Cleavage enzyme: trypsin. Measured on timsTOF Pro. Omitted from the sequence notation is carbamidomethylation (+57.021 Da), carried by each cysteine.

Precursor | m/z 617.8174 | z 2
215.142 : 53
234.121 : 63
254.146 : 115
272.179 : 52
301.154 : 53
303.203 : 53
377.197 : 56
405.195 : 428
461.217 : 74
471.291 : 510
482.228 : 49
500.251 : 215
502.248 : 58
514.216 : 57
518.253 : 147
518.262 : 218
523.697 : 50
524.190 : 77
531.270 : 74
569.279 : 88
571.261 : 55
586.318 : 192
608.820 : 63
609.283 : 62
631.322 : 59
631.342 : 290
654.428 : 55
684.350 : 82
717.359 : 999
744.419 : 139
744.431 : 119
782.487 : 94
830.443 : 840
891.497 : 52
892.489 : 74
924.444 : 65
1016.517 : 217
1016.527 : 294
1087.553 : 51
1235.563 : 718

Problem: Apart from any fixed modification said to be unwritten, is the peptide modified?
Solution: No.

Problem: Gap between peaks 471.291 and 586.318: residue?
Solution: The step is 115.027; aspartate (D) has residue mass 115.027 and matches it.

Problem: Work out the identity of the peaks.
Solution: 717.36 = y7 | 830.44 = y8 | 471.29 = y5 | 405.20 = b3 | 1016.53 = y9 | 500.25 = y9-NH3++ | 586.32 = y6 | 502.25 = internal AWLM | 377.20 = a3 | 303.20 = y3 | 1087.55 = y10

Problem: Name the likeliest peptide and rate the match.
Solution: FAWLMDPAGVK - 0.99